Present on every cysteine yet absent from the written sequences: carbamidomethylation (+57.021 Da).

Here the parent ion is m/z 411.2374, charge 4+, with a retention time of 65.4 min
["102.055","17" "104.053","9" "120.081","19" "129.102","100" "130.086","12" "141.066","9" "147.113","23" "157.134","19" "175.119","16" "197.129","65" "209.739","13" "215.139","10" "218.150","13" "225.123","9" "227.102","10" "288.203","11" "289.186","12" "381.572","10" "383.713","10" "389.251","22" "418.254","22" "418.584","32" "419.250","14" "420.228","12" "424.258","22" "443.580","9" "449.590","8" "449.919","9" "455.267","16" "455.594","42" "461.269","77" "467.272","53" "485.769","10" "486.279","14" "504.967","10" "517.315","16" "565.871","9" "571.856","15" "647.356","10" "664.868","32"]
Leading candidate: ELEQLRKEVQTLR
Match probability: 99%
Formula: C70H124N22O23; Calculated monoisotopic mass: 1640.9210 Da; Explained intensity: 25%; Species: Homo sapiens; Order taken from the database: L5-V9
Fragment assignments: 467.272: y11 3+ | 424.258: y10 3+ | 389.251: y3 | 102.055: a1 | 175.119: y1 | 517.315: y4 | 571.856: y9 2+ | 288.203: y2 | 215.139: a2 | 504.967: y12 3+ | 381.572: y9 3+ | 225.123: b2-H2O

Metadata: Source organism: Homo sapiens. Sample details: material: cultured breast cancer cells; fraction: 01. Proteolytic enzyme: trypsin. The technique used to fragment the peptides was HCD.